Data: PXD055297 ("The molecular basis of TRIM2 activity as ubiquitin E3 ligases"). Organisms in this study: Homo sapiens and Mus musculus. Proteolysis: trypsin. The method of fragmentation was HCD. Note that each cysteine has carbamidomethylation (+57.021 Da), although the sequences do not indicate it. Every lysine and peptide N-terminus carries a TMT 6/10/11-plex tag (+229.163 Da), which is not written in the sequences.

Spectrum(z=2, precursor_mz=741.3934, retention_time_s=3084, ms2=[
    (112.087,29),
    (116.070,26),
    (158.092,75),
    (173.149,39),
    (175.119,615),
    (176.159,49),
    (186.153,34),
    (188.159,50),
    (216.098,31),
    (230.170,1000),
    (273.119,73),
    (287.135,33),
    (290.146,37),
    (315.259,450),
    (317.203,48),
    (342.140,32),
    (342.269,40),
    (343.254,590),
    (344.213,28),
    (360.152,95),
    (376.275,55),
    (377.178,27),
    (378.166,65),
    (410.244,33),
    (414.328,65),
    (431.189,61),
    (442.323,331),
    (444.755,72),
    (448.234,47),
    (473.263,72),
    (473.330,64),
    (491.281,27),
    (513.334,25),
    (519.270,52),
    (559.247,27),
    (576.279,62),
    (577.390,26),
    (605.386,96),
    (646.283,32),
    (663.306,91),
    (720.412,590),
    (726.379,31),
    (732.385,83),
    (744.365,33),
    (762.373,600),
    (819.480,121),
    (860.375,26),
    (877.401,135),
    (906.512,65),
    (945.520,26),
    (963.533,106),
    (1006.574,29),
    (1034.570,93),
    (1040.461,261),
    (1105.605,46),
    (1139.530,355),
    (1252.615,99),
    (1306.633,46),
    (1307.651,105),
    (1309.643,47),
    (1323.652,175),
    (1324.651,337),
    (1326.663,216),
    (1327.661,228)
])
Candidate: IVYDVSGAASDR [very strong, 99%]
Mods: only the fixed ones
Mass error: -0.1 ppm
Explained intensity: 76%
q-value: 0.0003
Cleavage: one end was not made by the enzyme
Order taken from the database: none
Assignments: imm(R-NH3) (112.087); y1-NH3 (158.092); y1 (175.119); int. SGA (216.098); tag ion (230.170); y2-NH3 (273.119); int. SGAA (287.135); y2 (290.146); a1 (315.259); b1 (343.254); y3-NH3 (360.152); y3 (377.178); int. VYD (378.166); a2 (414.328); y4-NH3 (431.189); b2 (442.323); y6-NH3 (559.247); y6 (576.279); a3 (577.390); b3 (605.386); y7-NH3 (646.283); y7 (663.306); b4 (720.412); parent-H2O^2 (732.385); y8-H2O (744.365); y8 (762.373); b5 (819.480); y9-NH3 (860.375); y9 (877.401); b6 (906.512); b7-H2O (945.520); b7 (963.533); a8 (1006.574); b8 (1034.570); y10 (1040.461); b9 (1105.605); y11 (1139.530)